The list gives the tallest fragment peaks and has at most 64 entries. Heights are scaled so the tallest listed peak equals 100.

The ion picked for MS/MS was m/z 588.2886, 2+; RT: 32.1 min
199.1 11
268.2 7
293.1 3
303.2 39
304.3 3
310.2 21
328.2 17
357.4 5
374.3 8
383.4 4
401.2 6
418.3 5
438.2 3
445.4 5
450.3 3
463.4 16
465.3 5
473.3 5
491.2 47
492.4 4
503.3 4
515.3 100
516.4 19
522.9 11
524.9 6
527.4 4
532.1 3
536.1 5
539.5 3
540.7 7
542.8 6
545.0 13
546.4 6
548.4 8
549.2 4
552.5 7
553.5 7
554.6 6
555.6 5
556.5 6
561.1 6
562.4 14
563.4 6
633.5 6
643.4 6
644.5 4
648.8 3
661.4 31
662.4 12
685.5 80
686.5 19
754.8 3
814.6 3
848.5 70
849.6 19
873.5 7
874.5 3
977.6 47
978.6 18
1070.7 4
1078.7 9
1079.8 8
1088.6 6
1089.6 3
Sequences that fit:
* PTEYVAPDGAR, 98%
Modified residues: none; Calculated monoisotopic mass: 1174.5619 Da; Explained intensity: 75%; Residues whose order the peaks leave open: V5-A6, G9-R11
Labelled peaks:
- y(5), 515.3
- y(7), 685.5
- y(8), 848.5
- y(9), 977.6
- b(4), 491.2
- y(3), 303.2
- b(6), 661.4
- b(3)-H2O, 310.2
- y(7) isotope, 686.5
- y(8) isotope, 849.6
- y(5) isotope, 516.4
- y(9) isotope, 978.6
- b(3), 328.2
- a(4), 463.4
- a(5), 562.4
- b(6) isotope, 662.4
- b(2), 199.1
- y(10), 1078.7
- b(8), 873.5
- b(6)-H2O, 643.4
- y(4)-NH3, 401.2
- y(4), 418.3
- b(4)-H2O, 473.3
- b(4) isotope, 492.4
- b(8) isotope, 874.5

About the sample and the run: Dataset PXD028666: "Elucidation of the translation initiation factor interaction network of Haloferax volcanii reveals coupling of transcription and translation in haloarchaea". Material from Haloferax volcanii was analysed. Digestion protease: trypsin. Mass spectrometer LTQ Orbitrap Velos, fragmentation CID. Fragments were measured at unit resolution, so match them within 0.5 m/z.